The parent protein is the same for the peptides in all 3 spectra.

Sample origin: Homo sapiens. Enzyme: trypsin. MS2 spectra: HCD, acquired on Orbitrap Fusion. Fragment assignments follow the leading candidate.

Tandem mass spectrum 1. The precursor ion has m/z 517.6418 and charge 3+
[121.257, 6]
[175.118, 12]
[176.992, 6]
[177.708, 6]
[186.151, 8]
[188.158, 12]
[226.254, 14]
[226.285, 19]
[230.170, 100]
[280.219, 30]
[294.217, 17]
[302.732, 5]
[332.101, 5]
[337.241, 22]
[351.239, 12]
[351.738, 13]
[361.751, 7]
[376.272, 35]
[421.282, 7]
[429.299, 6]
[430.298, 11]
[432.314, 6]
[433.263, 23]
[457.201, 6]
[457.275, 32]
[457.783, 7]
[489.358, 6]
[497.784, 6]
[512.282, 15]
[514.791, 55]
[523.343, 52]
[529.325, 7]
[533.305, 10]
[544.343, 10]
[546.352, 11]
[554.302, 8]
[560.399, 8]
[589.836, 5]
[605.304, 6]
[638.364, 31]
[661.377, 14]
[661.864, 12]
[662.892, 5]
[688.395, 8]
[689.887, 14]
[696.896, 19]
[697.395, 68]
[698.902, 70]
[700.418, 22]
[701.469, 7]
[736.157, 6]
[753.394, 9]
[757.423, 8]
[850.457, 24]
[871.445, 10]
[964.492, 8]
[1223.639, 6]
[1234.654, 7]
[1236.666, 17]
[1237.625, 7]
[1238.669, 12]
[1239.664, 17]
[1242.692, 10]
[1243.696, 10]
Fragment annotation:
230.170,whole tag
294.217,b1++
351.239,b2++
376.272,y1
457.275,b4++
514.791,b5++
523.343,y2
638.364,y3
701.469,b2
753.394,y4
850.457,y5
964.492,y6
Top candidate: (tmt)-K(tmt)NPDDFK(tmt) - 99%

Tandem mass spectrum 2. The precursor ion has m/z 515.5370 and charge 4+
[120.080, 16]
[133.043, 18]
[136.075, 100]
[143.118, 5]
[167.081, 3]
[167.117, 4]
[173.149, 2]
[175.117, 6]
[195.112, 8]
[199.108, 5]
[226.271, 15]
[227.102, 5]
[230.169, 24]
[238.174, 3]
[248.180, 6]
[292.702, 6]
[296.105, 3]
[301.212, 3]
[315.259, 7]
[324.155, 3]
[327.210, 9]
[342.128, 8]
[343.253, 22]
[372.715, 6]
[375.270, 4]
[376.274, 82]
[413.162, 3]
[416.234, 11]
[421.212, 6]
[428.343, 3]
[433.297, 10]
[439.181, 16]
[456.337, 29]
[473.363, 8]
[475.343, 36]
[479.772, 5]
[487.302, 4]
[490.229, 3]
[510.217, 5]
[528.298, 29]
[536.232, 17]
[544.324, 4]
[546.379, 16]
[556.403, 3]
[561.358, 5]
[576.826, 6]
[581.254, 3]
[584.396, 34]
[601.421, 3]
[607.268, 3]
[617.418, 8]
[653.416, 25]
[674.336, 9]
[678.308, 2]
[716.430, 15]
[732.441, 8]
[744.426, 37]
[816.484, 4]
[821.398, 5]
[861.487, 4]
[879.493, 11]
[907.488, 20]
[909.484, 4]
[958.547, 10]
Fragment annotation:
133.043,immonium C(cam)
136.075,immonium Y
167.117,internal PP-CO
195.112,internal PP
199.108,internal PE-CO
227.102,internal PE
230.169,whole tag
238.174,y2++
315.259,a1
324.155,internal PPE
342.128,internal PED
343.253,b1
376.274,y1
413.162,internal PEDA
428.343,a2
439.181,internal PPED
456.337,b2
475.343,y2
479.772,y7++
510.217,internal PPEDA
528.298,y8++
536.232,internal PPPED
546.379,y3
556.403,a3
576.826,y9++
581.254,internal PPEDAA
584.396,b3
607.268,internal PPPEDA
617.418,y4
716.430,a4
732.441,y5
744.426,b4
861.487,y6
879.493,a5
907.488,b5
958.547,y7
Top candidate: (tmt)-LLQC(cam)YPPPEDAAVK(tmt) - 99%

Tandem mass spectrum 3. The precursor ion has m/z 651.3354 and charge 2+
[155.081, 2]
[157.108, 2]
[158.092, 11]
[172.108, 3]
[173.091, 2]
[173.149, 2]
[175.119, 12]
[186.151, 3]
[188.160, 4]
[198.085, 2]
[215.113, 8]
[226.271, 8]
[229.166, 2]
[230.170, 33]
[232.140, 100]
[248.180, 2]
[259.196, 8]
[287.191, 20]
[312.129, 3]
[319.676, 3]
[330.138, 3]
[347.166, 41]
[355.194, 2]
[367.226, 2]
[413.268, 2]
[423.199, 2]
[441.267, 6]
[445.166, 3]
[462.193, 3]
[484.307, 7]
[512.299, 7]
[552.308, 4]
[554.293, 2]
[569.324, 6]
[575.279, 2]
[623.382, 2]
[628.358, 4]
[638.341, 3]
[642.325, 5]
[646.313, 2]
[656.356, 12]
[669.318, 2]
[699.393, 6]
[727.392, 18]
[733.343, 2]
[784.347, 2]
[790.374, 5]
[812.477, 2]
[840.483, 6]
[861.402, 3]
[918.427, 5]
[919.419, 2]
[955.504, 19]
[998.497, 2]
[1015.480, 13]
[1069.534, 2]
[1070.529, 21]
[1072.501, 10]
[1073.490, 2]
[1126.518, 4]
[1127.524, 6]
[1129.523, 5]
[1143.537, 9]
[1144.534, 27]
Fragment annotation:
155.081,internal PG
157.108,y1-H2O
158.092,y1-NH3
175.119,y1
215.113,y2-NH3
230.170,whole tag
232.140,y2
259.196,a1
287.191,b1
330.138,y3-NH3
347.166,y3
413.268,a3
441.267,b3
445.166,y4-NH3
462.193,y4
484.307,a4
512.299,b4
569.324,b5
575.279,y5
628.358,a6
638.341,b6-H2O
642.325,p-H2O++
646.313,y6
656.356,b6
699.393,a7
727.392,b7
733.343,y7
790.374,y8
812.477,a8
840.483,b8
861.402,y9
918.427,y10
955.504,b9
1015.480,y11
1070.529,b10
Top candidate: (tmt)-GPGAGSALDDGR - 99%

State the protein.
AP-2 complex subunit alpha-1 (AP2A1, O95782).

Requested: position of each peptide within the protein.
KNPDDFK (217-223), LLQCYPPPEDAAVK (264-277), GPGAGSALDDGR (621-632).

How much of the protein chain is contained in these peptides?
Of the 977 residues in the protein, the peptides cover 33, or 3%.